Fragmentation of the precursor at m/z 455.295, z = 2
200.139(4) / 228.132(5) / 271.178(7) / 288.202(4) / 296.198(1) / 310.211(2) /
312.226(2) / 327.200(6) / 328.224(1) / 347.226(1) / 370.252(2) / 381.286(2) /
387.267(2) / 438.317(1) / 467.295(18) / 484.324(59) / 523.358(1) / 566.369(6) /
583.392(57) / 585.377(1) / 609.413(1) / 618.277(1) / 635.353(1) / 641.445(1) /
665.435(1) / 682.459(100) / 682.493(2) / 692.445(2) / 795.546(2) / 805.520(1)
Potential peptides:
1. [+57.0215]-GLVVPVIR - 85%
2. other - 15%
Monoisotopic mass: 908.5807 Da; Share of listed intensity explained: 94%; Species: Homo sapiens; Order not shown by the fragments: I7-R8
Marked peaks: 288.202 [y(2)] | 387.267 [y(3)] | 484.324 [y(4)] | 583.392 [y(5)] | 682.459 [y(6)] | 795.546 [y(7)] | 228.132 [b(2)] | 327.200 [b(3)] | 271.178 [y(2)-NH3] | 370.252 [y(3)-NH3] | 467.295 [y(4)-NH3] | 566.369 [y(5)-NH3] | 665.435 [y(6)-NH3] | 200.139 [a(2)] | 296.198 [internal-VVP] | 310.211 [internal-PVI] | 312.226 [internal-LVV]

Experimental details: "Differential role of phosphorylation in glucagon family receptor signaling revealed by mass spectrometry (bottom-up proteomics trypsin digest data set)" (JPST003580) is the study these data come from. This one is from Homo sapiens. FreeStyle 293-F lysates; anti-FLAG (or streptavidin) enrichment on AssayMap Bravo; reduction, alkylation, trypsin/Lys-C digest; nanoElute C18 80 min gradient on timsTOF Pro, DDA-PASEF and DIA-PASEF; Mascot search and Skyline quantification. Sample details: strain: FreeStyle 293-F; material: cells; treatment: vehicle (DMSO); time: 10 min. The peptides result from digestion with trypsin.